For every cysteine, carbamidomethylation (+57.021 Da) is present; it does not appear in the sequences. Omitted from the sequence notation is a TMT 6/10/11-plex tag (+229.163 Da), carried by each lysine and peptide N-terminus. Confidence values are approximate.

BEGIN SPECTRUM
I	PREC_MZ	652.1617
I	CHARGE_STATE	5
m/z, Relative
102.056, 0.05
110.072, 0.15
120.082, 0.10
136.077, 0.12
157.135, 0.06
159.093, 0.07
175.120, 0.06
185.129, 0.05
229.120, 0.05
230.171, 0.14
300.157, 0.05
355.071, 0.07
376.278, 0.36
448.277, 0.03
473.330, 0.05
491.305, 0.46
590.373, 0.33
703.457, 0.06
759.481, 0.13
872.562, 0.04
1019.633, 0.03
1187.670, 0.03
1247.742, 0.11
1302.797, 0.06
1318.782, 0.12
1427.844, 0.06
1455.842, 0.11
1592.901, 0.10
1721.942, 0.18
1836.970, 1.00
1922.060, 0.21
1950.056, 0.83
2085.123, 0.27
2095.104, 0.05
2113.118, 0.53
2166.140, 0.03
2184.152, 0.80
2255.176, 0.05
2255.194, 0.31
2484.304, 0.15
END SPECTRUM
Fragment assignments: y1+ +K 376.28 | y2+ +D 491.31 | y3+ +V 590.37 | y4+ +L 703.46 | b3+ +GKD 759.48 | b4+ +I 872.56 | b5+ +F 1019.63 | b7+ +VE 1247.74 | b8+ +A 1318.78 | b9+ +H 1455.84 | b10+ +H 1592.90 | b11+ +E 1721.94 | b12+ +D 1836.97 | b13+ +L 1950.06 | b14+ +Y 2113.12 | b15+ +A 2184.15 | b16+ +A 2255.19 | b14-H2O+ 2095.10 | b15-H2O+ 2166.14 | a9+ 1427.84 | a13+ 1922.06 | a14+ 2085.12 | internal AI-CO 157.14 | internal AI 185.13 | internal DI 229.12 | internal VEA 300.16 | E immonium 102.06 | H immonium 110.07 | F immonium 120.08 | Y immonium 136.08 | cleaved tag 230.17
Peptide matches:
  GKDIFVEAHHEDLYAAIDALVDK (confidence 0.99)
Modifications: only the fixed ones
Formula: C140[13C]12H237N32[15N]3O43
Mass error: -0.8 ppm
Cleavages seen: 17 of 22
From protein: Ribosome hibernation promoting factor (hpf, P28613)
Measured neutral mass: 3255.772 Da
Residues the ladder does not order: G1-D3, V6-E7, I17-A19

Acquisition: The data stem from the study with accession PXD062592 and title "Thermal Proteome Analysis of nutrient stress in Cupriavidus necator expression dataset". The material is from Cupriavidus necator H16. Sample conditions: strain: H16; material: cells. The protease here was trypsin. Tandem mass spectra were obtained on Q Exactive. These are deconvoluted peaks, so an ion of higher charge, the precursor included, can appear at its 1+ m/z.